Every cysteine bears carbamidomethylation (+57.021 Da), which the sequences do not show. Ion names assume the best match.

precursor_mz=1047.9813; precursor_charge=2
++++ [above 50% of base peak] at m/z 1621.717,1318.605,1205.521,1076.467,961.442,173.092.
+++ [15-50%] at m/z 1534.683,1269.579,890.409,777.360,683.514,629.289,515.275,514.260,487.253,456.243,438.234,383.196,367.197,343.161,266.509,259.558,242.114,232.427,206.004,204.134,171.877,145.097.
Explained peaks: {"y2": 204.134, "y3": 367.197, "y4": 514.260, "y5": 629.289, "y7": 890.409, "y8": 961.442, "y9": 1076.467, "y10": 1205.521, "y11": 1318.605, "y13": 1534.683, "y14": 1621.717, "b2": 173.092, "b8": 777.360, "b3-18": 242.114, "b4-18": 343.161, "b5-18": 456.243, "a2": 145.097}
Possible identities:
- TASTLSTDIEN(deam)ANFDFYGK	0.99
Intensity explained: 78%
Backbone bonds with an ion: 12 of 18
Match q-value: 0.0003
Source protein: Endothelin-converting enzyme/putative endopeptidase (SAMN05444388_108136, A0A1M5RHI3)
Residues whose order the peaks leave open: T1-A2, S3-L5, T7-D8, N13-F14, G18-K19

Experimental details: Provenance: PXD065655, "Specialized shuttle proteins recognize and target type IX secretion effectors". Derived from Flavobacterium johnsoniae. Proteins were subjected to digestion with trypsin. Instrument = Q Exactive Plus. Fragment peaks have been charge-reduced to 1+ wherever their charge could be determined.